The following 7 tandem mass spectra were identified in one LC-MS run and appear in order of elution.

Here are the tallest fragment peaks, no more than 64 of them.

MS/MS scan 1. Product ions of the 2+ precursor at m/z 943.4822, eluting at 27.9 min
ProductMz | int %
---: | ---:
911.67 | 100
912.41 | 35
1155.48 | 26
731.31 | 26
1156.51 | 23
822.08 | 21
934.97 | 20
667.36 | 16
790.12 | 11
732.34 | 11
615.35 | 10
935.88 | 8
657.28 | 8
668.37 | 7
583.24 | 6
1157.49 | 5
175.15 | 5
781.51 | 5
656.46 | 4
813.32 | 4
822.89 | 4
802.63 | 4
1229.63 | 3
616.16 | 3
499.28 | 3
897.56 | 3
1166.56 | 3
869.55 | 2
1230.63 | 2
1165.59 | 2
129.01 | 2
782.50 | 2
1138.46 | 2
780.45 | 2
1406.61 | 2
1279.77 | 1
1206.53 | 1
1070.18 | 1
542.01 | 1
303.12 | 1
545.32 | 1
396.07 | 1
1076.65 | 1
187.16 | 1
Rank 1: KDQGIDLRNDPLAM[Oxidation]QR
Confidence: 90%
Annotated peaks:
b10	1155.48
y6	731.31
b10 iso1	1156.51
y14^2+	822.08
y6 iso1	732.34
y10^2+	615.35
b6	657.28
y1	175.15
y10	1229.63
y10 iso1	1230.63
b10-NH3	1138.46
y2	303.12

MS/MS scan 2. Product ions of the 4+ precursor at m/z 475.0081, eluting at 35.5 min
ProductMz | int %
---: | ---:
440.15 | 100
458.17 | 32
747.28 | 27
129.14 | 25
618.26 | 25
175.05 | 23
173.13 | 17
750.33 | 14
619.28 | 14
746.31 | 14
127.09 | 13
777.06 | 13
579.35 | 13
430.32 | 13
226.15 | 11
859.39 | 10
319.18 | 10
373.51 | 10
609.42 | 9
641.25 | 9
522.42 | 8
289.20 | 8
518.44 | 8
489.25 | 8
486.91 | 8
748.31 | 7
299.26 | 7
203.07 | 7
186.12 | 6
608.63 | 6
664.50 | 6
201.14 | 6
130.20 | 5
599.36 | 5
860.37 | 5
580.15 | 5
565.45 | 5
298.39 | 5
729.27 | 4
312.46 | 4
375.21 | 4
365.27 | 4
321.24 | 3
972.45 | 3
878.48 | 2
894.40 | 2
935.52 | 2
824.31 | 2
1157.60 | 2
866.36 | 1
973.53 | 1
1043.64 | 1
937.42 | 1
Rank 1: TDKPQAVNALLKEAENR
Confidence: 99%
Annotated peaks:
y5	618.26
y1	175.05
b3^2+	173.13
y6	746.31
y14^2+	777.06
y10^2+	579.35
y7^2+	430.32
y7	859.39
b6	641.25
y9^2+	522.42
y2	289.20
y14^3+	518.44
y4	489.25
y8^2+	486.91
y12^2+	664.50
y16^3+	599.36
y7 iso1	860.37
y6-NH3	729.27
b6^2+	321.24
y8	972.45
y10	1157.60
y8 iso1	973.53
y9	1043.64

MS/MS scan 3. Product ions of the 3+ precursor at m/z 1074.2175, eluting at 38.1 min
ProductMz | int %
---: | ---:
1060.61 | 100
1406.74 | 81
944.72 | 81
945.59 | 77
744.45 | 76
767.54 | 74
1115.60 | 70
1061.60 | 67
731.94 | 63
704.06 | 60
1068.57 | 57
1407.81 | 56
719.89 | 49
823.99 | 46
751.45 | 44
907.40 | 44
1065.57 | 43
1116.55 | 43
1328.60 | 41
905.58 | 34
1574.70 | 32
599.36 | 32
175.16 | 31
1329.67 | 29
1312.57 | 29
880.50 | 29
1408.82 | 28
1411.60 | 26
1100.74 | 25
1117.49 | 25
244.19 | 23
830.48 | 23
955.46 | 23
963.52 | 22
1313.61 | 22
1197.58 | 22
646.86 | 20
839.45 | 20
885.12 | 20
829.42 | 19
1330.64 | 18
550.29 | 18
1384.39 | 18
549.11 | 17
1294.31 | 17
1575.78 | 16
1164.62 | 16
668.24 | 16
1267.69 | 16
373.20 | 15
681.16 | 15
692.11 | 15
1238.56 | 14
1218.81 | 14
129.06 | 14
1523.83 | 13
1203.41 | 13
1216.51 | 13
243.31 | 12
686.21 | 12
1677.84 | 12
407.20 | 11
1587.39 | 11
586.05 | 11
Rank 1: HRIVGIHTEGAYQAIYVDTPGLHMEEKR
Confidence: 99%
Annotated peaks:
b14^2+	767.54
b13^2+	731.94
prec-H2O^3+	1068.57
b15^2+	823.99
b16^2+	905.58
y13	1574.70
y10^2+	599.36
y1	175.16
y11	1312.57
y12	1411.60
b10	1100.74
b17^2+	955.46
y11 iso1	1313.61
y10	1197.58
y6	829.42
y13 iso1	1575.78
b12^2+	668.24
y5	692.11
b27^2+	1523.83
b3	407.20

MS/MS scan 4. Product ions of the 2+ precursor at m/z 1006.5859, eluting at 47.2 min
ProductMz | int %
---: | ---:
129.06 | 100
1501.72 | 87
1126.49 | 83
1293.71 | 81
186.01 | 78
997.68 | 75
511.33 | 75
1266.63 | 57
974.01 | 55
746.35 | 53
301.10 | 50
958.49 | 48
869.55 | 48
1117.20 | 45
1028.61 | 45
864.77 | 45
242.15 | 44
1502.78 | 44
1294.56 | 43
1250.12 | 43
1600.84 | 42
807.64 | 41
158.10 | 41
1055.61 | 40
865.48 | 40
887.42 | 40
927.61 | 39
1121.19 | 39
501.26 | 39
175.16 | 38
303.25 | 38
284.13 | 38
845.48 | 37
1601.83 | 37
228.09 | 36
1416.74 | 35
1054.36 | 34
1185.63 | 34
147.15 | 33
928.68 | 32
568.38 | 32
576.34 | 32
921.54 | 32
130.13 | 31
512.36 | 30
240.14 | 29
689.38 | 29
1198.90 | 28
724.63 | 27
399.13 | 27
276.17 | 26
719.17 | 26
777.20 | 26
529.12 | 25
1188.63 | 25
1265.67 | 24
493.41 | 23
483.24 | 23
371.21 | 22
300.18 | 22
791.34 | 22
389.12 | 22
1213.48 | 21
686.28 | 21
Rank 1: GIIKVGEEVEIVGIKETAK
Confidence: 99%
Annotated peaks:
y1-H2O	129.06
y14	1501.72
prec-H2O^2+	997.68
b5	511.33
b12	1266.63
y7	746.35
y9	958.49
y14 iso1	1502.78
y15	1600.84
b3	284.13
y8	845.48
y15 iso1	1601.83
b10	1054.36
y1	147.15
b6	568.38
y5	576.34
y17^2+	921.54
b5 iso1	512.36
y6	689.38
b14^2+	719.17
b5-H2O	493.41
a5	483.24

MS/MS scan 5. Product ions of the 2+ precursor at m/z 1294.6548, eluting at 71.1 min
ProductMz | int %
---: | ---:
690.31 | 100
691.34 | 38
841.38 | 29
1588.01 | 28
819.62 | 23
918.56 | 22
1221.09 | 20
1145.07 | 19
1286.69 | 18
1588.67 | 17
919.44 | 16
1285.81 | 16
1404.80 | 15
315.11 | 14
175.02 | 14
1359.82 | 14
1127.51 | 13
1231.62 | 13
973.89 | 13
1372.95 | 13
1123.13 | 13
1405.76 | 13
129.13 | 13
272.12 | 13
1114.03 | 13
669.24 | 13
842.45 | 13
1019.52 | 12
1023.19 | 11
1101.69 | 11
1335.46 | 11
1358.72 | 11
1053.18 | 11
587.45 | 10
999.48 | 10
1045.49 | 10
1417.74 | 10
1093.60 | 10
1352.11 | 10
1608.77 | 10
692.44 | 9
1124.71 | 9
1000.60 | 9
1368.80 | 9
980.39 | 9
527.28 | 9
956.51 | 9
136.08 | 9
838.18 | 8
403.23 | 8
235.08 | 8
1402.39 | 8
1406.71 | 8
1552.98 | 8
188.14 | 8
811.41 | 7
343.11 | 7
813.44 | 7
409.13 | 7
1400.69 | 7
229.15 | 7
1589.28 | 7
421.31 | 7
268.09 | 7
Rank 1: SAVASEVAHQLHAAFLDGDFLHPR
Confidence: 90%
Annotated peaks:
y7	841.38
prec-H2O^2+	1285.81
y1	175.02
y2	272.12
y5	669.24
y7 iso1	842.45
y12	1358.72
b11	1093.60
y14	1608.77
b10	980.39
b6-H2O	527.28
y8	956.51
y3	409.13

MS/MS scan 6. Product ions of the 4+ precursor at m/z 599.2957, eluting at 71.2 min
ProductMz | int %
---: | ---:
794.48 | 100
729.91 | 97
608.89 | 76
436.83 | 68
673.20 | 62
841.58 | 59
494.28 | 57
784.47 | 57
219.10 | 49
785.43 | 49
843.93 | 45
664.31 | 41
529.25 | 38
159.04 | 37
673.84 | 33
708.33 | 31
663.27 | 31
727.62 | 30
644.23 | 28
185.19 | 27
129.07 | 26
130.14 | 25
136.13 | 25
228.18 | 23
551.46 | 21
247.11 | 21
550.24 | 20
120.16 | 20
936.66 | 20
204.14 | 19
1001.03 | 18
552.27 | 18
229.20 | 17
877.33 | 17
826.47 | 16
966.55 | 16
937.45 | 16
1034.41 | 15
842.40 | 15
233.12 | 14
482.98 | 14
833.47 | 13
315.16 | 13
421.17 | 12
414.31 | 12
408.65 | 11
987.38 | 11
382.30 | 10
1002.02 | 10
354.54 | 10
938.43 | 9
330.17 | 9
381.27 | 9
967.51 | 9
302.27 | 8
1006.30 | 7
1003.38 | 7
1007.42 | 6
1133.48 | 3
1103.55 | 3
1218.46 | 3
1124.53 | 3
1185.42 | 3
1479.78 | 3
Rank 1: VFFGAWVEIENDDGVTHRFR
Confidence: 99%
Annotated peaks:
y13^2+	794.48
y12^2+	729.91
y10^2+	608.89
y7^2+	436.83
y11^2+	673.20
y8^2+ or a5	494.28
a2	219.10
y14^2+	843.93
Imm-W	159.04
b6	708.33
b2	247.11
Imm-F	120.16
b8 or y15^2+	936.66
y17^2+	1001.03
y8	987.38

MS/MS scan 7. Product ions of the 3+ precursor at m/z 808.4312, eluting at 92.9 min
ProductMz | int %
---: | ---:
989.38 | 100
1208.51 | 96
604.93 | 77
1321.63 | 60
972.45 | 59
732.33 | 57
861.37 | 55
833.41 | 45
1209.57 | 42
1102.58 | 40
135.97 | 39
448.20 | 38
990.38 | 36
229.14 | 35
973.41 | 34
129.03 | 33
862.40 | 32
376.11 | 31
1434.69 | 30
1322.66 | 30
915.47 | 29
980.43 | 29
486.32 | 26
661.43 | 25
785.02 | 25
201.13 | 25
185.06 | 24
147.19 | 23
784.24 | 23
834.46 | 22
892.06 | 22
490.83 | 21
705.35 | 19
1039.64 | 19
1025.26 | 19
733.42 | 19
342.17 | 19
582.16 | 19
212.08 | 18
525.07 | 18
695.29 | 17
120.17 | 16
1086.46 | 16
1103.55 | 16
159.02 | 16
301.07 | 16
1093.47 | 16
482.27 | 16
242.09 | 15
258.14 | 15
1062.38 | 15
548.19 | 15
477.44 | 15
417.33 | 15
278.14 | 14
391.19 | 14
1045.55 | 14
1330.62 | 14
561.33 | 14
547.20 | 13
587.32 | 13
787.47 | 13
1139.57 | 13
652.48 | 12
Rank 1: YTNRGLQFLDLIQEGNIGLMK
Confidence: 99%
Annotated peaks:
y9	989.38
b10	1208.51
b10^2+	604.93
b11	1321.63
y9-NH3	972.45
y7	732.33
y8	861.37
b7	833.41
b10 iso1	1209.57
y10	1102.58
Imm-Y	135.97
y4	448.20
y9 iso1	990.38
y9-NH3 iso1	973.41
y1-H2O	129.03
y8 iso1	862.40
b12	1434.69
b11 iso1	1322.66
b8	980.43
b11^2+	661.43
y1	147.19
b7 iso1	834.46
b8^2+	490.83
b6	705.35
y7 iso1	733.42
y10 iso1	1103.55
b9	1093.47
b7^2+	417.33
y2	278.14
y3	391.19
y12	1330.62
y5	561.33
b9^2+	547.20
b20^2+	1139.57
b11-H2O^2+	652.48

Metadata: The peptides result from digestion with trypsin. MS2 spectra: HCD, acquired on Orbitrap Fusion. Fragment m/z values are accurate only to about 0.5.